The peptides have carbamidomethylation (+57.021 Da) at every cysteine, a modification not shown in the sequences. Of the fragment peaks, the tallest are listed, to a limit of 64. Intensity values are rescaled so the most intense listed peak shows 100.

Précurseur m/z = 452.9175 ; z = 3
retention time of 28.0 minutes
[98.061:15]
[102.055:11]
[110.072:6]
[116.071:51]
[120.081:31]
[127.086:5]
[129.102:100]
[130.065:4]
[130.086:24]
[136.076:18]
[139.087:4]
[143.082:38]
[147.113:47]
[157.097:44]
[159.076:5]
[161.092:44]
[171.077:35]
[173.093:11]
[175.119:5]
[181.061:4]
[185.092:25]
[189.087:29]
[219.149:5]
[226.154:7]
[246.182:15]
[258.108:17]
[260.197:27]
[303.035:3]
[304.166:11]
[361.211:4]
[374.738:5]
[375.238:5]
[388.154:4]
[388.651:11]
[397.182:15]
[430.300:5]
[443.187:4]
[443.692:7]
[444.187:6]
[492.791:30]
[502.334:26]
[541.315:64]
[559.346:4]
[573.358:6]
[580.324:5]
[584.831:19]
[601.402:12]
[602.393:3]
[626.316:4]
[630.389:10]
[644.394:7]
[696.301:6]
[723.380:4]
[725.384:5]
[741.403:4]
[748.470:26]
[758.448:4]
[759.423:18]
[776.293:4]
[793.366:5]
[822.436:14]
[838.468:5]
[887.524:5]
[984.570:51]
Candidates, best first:
* STSPPKQ(deam)AEAVLK - 0.99
Calculated monoisotopic mass: 1355.7296 Da
Precursor mass error: +0.8 ppm
Matched intensity: 59%
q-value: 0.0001
Protein: Apolipoprotein B-100 (APOB, P04114)
Protein's organism: Homo sapiens
Residues the ladder does not order: S1-T2, Q7-A8, A10-V11
Explained peaks: Imm-E (102.055), y1-18 (129.102), y1-17 (130.086), y1 (147.113), int SP-28 (157.097), a2 (161.092), b2-18 (171.077), int SP (185.092), b2 (189.087), int PK (226.154), b3-18 (258.108), y2 (260.197), y10^3 (361.211), y4 (430.300), y9^2 (492.791), y10^2 (541.315), y5 (559.346), y11^2 (584.831), int PKQ(deam)AEA (626.316), y7 (759.423), y8 (887.524), y9 (984.570)

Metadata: Sample source (organism): Homo sapiens. Conditions of this sample: material: depleted plasma; time: baseline; treatment: none (pre-treatment); clinical group: axial spondyloarthritis, responder. Proteolysis was carried out with trypsin. Note that the instrument was Q Exactive HF.